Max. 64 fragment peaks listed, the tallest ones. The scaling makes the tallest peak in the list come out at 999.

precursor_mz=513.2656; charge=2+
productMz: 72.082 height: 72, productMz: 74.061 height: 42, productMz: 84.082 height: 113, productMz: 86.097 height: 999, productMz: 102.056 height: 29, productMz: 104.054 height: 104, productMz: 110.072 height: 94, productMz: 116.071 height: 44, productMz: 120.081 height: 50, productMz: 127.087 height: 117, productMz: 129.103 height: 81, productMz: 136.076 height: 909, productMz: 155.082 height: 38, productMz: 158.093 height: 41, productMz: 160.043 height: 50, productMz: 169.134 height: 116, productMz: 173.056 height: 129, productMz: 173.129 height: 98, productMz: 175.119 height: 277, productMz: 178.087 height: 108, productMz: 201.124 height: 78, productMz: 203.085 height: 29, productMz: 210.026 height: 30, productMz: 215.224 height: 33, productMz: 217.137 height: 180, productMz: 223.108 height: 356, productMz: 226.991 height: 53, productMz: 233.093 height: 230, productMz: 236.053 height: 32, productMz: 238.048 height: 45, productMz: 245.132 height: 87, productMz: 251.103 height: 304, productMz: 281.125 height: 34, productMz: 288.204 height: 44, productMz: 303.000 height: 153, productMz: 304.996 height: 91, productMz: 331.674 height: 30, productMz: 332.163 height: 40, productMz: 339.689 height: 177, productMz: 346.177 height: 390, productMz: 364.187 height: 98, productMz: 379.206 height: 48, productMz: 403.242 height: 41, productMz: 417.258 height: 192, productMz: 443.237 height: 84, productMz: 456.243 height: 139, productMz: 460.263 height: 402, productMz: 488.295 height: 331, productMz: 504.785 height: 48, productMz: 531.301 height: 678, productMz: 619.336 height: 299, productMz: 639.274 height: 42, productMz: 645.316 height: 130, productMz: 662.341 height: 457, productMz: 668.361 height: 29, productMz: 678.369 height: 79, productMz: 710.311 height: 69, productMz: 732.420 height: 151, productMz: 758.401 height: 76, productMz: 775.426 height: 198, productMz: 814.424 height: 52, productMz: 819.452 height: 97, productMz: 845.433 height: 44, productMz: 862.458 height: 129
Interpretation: YSLMAGGK[Carbamyl]R, probable, 85%
Modifications: carbamylation on K8
Calculated monoisotopic mass: 1024.5124 Da
Precursor error: +4.1 ppm
Matched intensity: 66%
From protein: Farnesyl diphosphate synthase (Modular protein) (NITINOP_0337, A0A0S4KPT7)
Taxon: Candidatus Nitrospira
Order not fixed by the main ion series: G7-K8
Assigned peaks:
86.10: imm(L/I)
136.08: imm(Y)
531.30: y5
662.34: y6
460.26: y4
346.18: b3-H2O
223.11: a2
251.10: b2
175.12: y1
233.09: b2-H2O
775.43: y7
217.14: internal LM-CO
645.32: y6-NH3
862.46: y8
104.05: imm(M)
173.13: internal SL-CO
364.19: b3
245.13: internal LM
443.24: y4-NH3
201.12: internal SL
758.40: y7-NH3
845.43: y8-NH3
403.24: y3
158.09: y1-NH3
332.16: internal SLM
331.67: y6²⁺
203.09: internal MA

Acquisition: This sample is of Candidatus Nitrospira inopinata origin. Enzyme used for proteolysis: trypsin. How were the spectra acquired? On Q Exactive HF, using HCD.